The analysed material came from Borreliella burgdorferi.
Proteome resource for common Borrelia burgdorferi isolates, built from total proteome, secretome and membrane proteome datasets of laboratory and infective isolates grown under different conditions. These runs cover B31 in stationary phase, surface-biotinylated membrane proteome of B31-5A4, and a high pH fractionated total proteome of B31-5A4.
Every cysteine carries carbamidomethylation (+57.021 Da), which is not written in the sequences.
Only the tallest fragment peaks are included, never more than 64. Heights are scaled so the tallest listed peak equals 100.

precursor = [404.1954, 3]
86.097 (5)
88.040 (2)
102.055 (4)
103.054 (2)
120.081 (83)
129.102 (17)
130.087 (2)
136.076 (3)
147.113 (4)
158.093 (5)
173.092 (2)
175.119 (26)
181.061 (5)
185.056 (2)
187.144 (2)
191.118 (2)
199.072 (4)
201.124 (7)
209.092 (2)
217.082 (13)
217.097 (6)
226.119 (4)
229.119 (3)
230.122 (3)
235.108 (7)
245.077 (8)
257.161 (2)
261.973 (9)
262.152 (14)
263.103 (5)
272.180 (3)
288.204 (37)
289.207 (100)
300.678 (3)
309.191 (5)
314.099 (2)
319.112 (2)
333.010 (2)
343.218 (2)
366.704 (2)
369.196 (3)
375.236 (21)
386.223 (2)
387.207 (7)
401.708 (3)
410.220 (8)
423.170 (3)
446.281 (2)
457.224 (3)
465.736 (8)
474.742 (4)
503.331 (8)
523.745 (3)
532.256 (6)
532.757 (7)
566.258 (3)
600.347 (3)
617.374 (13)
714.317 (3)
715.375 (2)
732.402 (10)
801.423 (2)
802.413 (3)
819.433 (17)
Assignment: FDESN(deam)NKLSR
Reliability: 0.99
Modifications: deamidation on N5
Elemental formula: C50H79N15O20
Precursor error: +1.5 ppm
Share of listed intensity explained: 56%
Bond coverage: 9 of 9
Measured neutral mass: 1209.564 Da
Residues the ladder does not order: none
Assigned peaks:
m/z 175.119: y1
m/z 262.152: y2
m/z 375.236: y3
m/z 503.331: y4
m/z 617.374: y5
m/z 309.191: y5^2+
m/z 732.402: y6
m/z 366.704: y6^2+
m/z 819.433: y7
m/z 410.220: y7^2+
m/z 474.742: y8^2+
m/z 532.256: y9^2+
m/z 263.103: b2
m/z 158.093: y1-NH3
m/z 600.347: y5-NH3
m/z 300.678: y5-NH3^2+
m/z 715.375: y6-NH3
m/z 801.423: y7-H2O
m/z 802.413: y7-NH3
m/z 401.708: y7-NH3^2+
m/z 465.736: y8-H2O^2+
m/z 523.745: y9-NH3^2+
m/z 235.108: a2
m/z 199.072: int(ES-H2O)
m/z 201.124: int(LS)
m/z 217.082: int(ES)
m/z 245.077: int(DE)
m/z 86.097: imm(L/I)
m/z 88.040: imm(D)
m/z 102.055: imm(E)
m/z 120.081: imm(F)
m/z 532.757: y9^2+ 13C